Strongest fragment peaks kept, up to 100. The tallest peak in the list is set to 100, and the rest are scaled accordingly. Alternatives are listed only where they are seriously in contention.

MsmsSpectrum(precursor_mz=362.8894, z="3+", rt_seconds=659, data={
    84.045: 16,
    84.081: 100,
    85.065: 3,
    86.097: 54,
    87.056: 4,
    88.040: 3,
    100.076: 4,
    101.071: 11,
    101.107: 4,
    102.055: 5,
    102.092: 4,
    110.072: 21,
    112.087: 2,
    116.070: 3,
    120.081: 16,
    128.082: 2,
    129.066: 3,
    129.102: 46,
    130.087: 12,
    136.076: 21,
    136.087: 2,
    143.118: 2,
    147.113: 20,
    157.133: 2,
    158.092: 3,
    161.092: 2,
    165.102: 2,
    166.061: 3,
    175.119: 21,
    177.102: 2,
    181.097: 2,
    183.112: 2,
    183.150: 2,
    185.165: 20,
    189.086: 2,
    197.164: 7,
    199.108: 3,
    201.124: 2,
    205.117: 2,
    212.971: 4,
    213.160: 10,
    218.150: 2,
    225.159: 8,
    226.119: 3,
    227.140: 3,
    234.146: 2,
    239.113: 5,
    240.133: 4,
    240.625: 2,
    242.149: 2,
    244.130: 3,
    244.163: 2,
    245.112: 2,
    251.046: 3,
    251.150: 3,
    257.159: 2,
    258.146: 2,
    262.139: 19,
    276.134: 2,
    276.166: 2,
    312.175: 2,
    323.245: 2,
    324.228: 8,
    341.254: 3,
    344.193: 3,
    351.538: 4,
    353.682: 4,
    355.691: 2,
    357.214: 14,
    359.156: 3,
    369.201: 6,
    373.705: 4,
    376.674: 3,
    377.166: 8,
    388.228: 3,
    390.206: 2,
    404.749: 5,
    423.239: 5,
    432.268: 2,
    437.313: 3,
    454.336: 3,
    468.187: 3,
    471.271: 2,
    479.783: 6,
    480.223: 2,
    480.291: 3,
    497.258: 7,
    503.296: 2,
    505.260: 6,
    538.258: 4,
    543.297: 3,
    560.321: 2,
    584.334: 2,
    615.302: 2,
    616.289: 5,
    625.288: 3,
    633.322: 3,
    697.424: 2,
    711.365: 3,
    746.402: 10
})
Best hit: KLVLQKDDK (0.99)
Monoisotopic mass: 1085.6445 Da | Matched intensity: 58% | Backbone bonds with an ion: 8 of 8 | From protein: Dynamin-like GTPase OPA1, mitochondrial (OPA1, A0A3Q1LJL3) | Species: Bos taurus | Precursor neutral mass: 1085.646 Da
Annotation: 84.045 = Q-NH3 immonium | 84.081 = K-NH3 immonium | 86.097 = L/I immonium | 88.040 = D immonium | 101.071 = Q immonium | 101.107 = a1 | 129.102 = y1-H2O | 130.087 = y1-NH3 | 147.113 = y1 | 189.086 = y3(2+) | 225.159 = b2-NH3 | 244.130 = y2-H2O | 245.112 = y2-NH3 | 262.139 = y2 | 323.245 = b3-H2O | 324.228 = b3-NH3 | 341.254 = b3 | 357.214 = p-NH3(3+) | 359.156 = y3-H2O | 373.705 = y6(2+) | 377.166 = y3 | 404.749 = b7-NH3(2+) | 423.239 = y7(2+) | 437.313 = b4-NH3 | 454.336 = b4 | 471.271 = y8-NH3(2+) | 479.783 = y8(2+) | 505.260 = y4 | 615.302 = y5-H2O | 616.289 = y5-NH3 | 633.322 = y5 | 746.402 = y6

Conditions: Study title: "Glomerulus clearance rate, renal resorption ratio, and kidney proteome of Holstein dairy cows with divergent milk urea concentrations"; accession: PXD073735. Biological source: Bos taurus. Experimental condition: strain: German Holstein; material: kidney cortex and medulla; medium: total mixed ration, 15% crude protein. Proteins were subjected to digestion with trypsin. What were the spectra measured on? Q Exactive HF.